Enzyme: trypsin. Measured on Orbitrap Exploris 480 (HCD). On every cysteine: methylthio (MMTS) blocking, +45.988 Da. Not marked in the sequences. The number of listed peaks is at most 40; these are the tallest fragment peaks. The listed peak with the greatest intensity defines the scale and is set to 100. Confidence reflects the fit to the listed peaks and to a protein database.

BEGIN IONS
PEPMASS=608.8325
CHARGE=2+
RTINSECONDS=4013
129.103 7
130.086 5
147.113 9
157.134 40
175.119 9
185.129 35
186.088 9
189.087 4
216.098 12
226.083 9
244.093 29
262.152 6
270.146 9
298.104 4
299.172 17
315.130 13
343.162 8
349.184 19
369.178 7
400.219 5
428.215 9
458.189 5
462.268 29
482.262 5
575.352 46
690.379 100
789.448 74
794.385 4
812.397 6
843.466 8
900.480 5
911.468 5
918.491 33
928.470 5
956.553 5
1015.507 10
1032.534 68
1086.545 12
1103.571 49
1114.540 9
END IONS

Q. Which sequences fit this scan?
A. IANEVDILSSR
How sure: firm, 99%
Runners-up: none found

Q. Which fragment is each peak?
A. 690.379: y6, 789.448: y7, 1032.534: y9, 1103.571: y10, 575.352: y5, 157.134: a2, 185.129: b2, 918.491: y8, 462.268: y4, 244.093: int NE, 349.184: y3, 299.172: b3, 315.130: int ANE, 216.098: int NE-CO, 1086.545: y10-NH3, 1015.507: y9-NH3, 226.083: int NE-H2O, 428.215: b4, 186.088: int AN, 175.119: y1, 343.162: int NEV, 262.152: y2, 400.219: a4, 458.189: int NEVD, 900.480: y8-H2O

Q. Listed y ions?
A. y1, y2, y3, y4, y5, y6, y7, y8, y9 and y10.

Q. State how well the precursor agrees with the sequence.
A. The m/z should be 608.8302 in theory, so the error is +3.7 ppm.